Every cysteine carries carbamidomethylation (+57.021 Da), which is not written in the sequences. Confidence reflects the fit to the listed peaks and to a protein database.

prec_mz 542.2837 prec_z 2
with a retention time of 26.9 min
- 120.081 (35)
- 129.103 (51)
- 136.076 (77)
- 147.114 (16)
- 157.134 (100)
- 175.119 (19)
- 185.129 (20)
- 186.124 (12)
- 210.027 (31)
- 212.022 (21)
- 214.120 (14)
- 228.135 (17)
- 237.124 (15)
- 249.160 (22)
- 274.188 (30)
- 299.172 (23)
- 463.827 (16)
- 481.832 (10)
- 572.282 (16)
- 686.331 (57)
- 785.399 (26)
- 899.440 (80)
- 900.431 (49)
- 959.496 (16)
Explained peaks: y(1) +R (175.119), y(4) +YFS (572.282), y(5) +N (686.331), y(6) +V (785.399), y(7) +N (899.440), b(2) +AI (185.129), b(3) +N (299.172), a(2) (157.134), internal NV-CO (186.124), internal NV (214.120), internal IN (228.135), imm. F (120.081), imm. Y (136.076)
Candidate peptides:
- AINVNYFSR | 0.99
Share of listed intensity explained: 64% | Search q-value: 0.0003 | Precursor neutral mass: 1082.553 Da | Order taken from the database: A1-I2, Y6-S8

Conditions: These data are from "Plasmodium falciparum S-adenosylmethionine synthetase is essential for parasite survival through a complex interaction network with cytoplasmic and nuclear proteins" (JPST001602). The sample: organism: Plasmodium falciparum; strain: NF54; extract: streptavidin pull-down of biotinylated proteins; method: nanoLC-MS/MS Orbitrap Exploris 480 DDA positive mode. Digestion: trypsin. Fragmentation = HCD.